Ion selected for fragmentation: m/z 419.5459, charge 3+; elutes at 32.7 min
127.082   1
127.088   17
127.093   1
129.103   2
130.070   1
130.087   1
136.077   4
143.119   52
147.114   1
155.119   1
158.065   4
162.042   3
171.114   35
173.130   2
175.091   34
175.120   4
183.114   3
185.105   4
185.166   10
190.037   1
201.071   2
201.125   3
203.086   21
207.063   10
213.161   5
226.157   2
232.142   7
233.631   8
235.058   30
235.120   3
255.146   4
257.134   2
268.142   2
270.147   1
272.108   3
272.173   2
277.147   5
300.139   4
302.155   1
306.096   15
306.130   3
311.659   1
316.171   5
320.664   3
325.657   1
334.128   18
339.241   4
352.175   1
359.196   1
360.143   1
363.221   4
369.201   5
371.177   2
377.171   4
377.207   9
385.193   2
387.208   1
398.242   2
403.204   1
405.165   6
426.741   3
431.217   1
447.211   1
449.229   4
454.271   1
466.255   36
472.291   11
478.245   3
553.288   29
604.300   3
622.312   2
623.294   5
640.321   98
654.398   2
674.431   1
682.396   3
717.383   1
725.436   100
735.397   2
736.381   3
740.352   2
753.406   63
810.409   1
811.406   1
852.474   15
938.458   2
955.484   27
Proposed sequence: VAMCVLSSPHGR
Certainty: 99%
Alternatives: none in contention
Mods: none
Formula: C52H89N17O15S2
Precursor error: -0.5 ppm
Bond coverage: 10 of 11
Measured neutral mass: 1255.616 Da
What each peak is: 143.12 [a2+], 171.11 [b2+], 173.13 [int LS-CO], 175.09 [int AM-CO], 175.12 [y1+], 183.11 [int LS-H2O], 185.11 [y3++], 185.17 [int VL-CO], 201.13 [int LS], 203.09 [int AM], 207.06 [int MC-CO], 213.16 [int VL], 232.14 [y2+], 233.63 [y4++], 235.06 [int MC], 235.12 [int PH], 268.14 [y5-H2O++], 277.15 [y5++], 302.16 [b3+], 306.10 [int AMC], 311.66 [y6-H2O++], 316.17 [int CVL], 320.66 [y6++], 334.13 [int MCV], 352.18 [y3-NH3+], 369.20 [y3+], 377.17 [a4+], 377.21 [y7++], 403.20 [int CVLS], 405.17 [b4+], 426.74 [y8++], 447.21 [int MCVL], 449.23 [y4-NH3+], 466.26 [y4+], 478.25 [y9++], 553.29 [y5+], 622.31 [y6-H2O+], 623.29 [y6-NH3+], 640.32 [y6+], 735.40 [y7-H2O+], 736.38 [y7-NH3+], 753.41 [y7+], 852.47 [y8+], 938.46 [y9-NH3+], 955.48 [y9+]

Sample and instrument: Cleaved with trypsin. Instrument: Orbitrap Exploris 480 (fragmentation by HCD).